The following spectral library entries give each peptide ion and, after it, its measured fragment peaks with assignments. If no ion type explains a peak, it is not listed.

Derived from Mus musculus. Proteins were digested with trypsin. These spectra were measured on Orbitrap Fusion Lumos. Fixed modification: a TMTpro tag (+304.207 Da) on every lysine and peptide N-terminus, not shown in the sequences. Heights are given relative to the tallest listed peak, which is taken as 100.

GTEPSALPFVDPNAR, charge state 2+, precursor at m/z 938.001
- 457.252(100.00%) <y(4)>
- 592.326(11.77%) <b(3)>
- 175.119(10.95%) <y(1)>
- 960.531(9.36%) <b(7)>
- 847.447(7.35%) <b(6)>
- 440.225(7.29%) <y(4)-NH3>
- 915.467(4.43%) <y(8)>
- 1283.671(4.23%) <y(12)>
- 463.284(4.04%) <b(2)>
- 564.330(3.56%) <a(3)>
- 305.214(3.44%) <intact tag>
- 212.103(3.31%) <PN internal>
- 362.236(3.20%) <b(1)>
- 776.412(2.87%) <b(5)>
- 283.139(2.76%) <PNA internal>
- 459.223(2.56%) <PFVD internal>
- 343.172(2.30%) <y(3)-NH3>
- 439.241(2.14%) <y(4)-H2O>
- 932.535(1.63%) <a(7)>
- 245.128(1.61%) <PF internal>
- 246.156(1.46%) <y(2)>
- 158.092(1.37%) <y(1)-NH3>
- 435.288(1.33%) <a(2)>
- 256.129(1.29%) <PSA internal>
- 898.437(1.28%) <y(8)-NH3>
- 929.495(1.27%) <precursor-NH3++>
Probability: 99%

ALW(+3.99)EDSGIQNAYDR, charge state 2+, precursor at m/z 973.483
- 175.119(100.00%) <y(1)>
- 1023.482(97.71%) <y(9)>
- 376.251(77.34%) <b(1)>
- 305.214(36.96%) <intact tag>
- 348.256(28.30%) <a(1)>
- 489.335(27.81%) <b(2)>
- 923.478(20.13%) <b(5)>
- 1138.508(20.07%) <y(10)>
- 679.408(17.72%) <b(3)>
- 1440.605(13.89%) <y(12)-NH3>
- 808.450(13.51%) <b(4)>
- 273.119(13.22%) <y(2)-NH3>
- 524.246(13.11%) <y(4)>
- 1067.527(11.52%) <b(7)>
- 638.288(11.52%) <y(5)>
- 1180.611(11.31%) <b(8)>
- 1267.553(10.33%) <y(11)>
- 936.452(10.26%) <y(8)>
- 621.261(9.78%) <y(5)-NH3>
- 766.347(9.01%) <y(6)>
- 136.075(8.72%) <Imm-Y>
- 1457.623(8.24%) <y(12)>
- 158.092(7.67%) <y(1)-NH3>
- 314.146(7.32%) <QNA internal>
Probability: 90%

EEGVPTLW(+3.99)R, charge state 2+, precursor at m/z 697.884
- 719.388(100.00%) <b(4)>
- 832.465(62.07%) <y(7)>
- 175.119(60.36%) <y(1)>
- 620.320(46.43%) <b(3)>
- 348.166(43.96%) <y(2)-NH3>
- 676.376(42.04%) <y(5)>
- 961.507(41.94%) <y(8)>
- 659.350(41.08%) <y(5)-NH3>
- 691.393(35.49%) <a(4)>
- 434.257(28.74%) <b(1)>
- 917.487(18.78%) <b(6)>
- 563.298(14.93%) <b(2)>
- 305.214(14.75%) <intact tag>
- 181.097(13.23%) <PT-H2O internal>
- 502.265(12.83%) <PTLW(+3.99) internal>
- 199.107(12.41%) <PT internal>
- 899.477(11.42%) <b(6)-H2O>
- 158.092(9.36%) <y(1)-NH3>
- 478.276(7.89%) <y(3)>
- 365.193(7.42%) <y(2)>
- 406.262(7.29%) <a(1)>
- 461.251(7.25%) <y(3)-NH3>
Probability: 90%